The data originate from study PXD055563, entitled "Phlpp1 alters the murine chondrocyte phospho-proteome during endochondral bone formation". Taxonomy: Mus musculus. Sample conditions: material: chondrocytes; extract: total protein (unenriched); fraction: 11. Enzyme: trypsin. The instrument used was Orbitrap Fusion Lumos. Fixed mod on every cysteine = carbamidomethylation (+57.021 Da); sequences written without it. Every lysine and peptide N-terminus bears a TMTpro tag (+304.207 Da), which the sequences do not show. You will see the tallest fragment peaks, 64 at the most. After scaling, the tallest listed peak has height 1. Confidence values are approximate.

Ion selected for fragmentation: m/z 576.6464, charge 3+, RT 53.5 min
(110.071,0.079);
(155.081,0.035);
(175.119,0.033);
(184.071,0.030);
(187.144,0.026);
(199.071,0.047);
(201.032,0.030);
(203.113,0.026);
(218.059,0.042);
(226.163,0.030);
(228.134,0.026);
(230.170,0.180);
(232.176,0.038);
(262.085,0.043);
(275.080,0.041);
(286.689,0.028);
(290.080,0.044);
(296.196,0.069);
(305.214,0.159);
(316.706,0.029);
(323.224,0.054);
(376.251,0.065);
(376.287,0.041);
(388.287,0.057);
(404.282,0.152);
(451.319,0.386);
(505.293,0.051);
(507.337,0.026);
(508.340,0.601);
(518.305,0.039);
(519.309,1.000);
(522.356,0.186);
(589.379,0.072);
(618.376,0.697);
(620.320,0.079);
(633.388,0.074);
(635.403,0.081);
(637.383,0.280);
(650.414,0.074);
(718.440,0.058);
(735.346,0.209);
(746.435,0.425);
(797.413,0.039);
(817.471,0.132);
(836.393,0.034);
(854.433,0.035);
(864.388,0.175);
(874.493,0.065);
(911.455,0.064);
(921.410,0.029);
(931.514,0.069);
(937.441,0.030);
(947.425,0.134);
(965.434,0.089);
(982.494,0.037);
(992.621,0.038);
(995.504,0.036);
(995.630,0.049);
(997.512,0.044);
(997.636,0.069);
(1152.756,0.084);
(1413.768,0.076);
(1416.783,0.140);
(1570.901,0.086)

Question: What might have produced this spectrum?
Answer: AEDDETLQAK, 99%

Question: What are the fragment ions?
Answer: y_1+ 451.32; b_4+ 735.35; y_2+ 522.36; b_5+ 864.39; intact tag 305.21; b_6-H2O+ 947.43; b_6+ 965.43; b_3+ 620.32; y_3+ 650.41; y_3-NH3+ 633.39; b_1+ 376.25; b_2+ 505.29; a_5+ 836.39; y_1++ 226.16; a_6+ 937.44

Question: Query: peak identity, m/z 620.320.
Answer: m/z 620.320 is assigned as b_3+, that is, the first 3 residues (AED), charge 1+.

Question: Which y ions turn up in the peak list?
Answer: y1, y2 and y3.